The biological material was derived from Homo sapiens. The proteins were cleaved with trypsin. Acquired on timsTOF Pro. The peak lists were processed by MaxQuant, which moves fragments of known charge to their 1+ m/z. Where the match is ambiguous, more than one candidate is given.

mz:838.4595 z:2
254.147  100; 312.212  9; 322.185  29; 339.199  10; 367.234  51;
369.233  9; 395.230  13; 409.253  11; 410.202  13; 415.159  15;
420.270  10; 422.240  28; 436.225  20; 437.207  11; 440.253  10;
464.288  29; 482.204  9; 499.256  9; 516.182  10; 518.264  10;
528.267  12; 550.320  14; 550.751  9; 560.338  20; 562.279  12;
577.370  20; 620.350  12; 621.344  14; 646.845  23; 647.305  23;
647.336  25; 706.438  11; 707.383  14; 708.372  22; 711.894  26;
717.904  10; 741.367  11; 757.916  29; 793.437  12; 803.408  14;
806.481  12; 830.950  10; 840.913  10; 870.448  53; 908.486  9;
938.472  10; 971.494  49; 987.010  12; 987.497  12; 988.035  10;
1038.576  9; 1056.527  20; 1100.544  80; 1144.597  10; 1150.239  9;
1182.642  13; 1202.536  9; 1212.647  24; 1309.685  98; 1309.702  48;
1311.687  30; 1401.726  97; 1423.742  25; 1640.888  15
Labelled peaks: y2 +FR (322.185), y3 +N (436.225), y5 +AL (620.350), y6 +S (707.383), y7 +Y (870.448), y8 +T (971.494), y10 +IQ (1212.647), y11 +P (1309.685), y12++ +L (711.894), b2 +[+26.0157]-IN (254.147), b3 +L (367.234), b4 +P (464.288), b5 +I (577.370), b7 +QT (806.481), y11-NH3++ (646.845), b5-NH3 (560.338), b9-H2O (1038.576), int. PIQT (440.253)
Putative IDs:
  [+26.0157]-INLPIQTYSALNFR - 90%
PTMs: an acetaldehyde adduct on the N-terminus
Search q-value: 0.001
Source protein: Desmin (DES, P17661)
Organism: Homo sapiens
Precursor neutral mass: 1674.904 Da